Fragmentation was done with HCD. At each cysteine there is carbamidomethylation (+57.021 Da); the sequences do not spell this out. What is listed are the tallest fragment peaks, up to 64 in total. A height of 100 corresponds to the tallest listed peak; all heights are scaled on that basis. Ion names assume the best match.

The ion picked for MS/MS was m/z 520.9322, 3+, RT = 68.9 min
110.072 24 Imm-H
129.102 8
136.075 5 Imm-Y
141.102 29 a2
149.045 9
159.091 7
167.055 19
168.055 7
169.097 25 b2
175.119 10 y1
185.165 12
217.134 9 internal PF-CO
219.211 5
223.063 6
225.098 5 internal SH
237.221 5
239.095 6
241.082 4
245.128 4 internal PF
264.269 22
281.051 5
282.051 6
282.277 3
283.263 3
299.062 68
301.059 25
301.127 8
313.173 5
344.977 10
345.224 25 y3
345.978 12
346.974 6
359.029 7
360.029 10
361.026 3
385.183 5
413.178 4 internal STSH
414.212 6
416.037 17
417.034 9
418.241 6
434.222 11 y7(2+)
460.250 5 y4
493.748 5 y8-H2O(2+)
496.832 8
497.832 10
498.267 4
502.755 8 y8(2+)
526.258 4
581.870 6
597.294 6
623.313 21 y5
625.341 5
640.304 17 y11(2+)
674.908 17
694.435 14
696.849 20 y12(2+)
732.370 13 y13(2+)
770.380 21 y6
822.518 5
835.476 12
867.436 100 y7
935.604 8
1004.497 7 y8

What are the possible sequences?
  PALSTSHPFYDVAR (0.99)

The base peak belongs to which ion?
The peak at m/z 867.436 comes from y7, that is, the last 7 residues (PFYDVAR), charge 1+.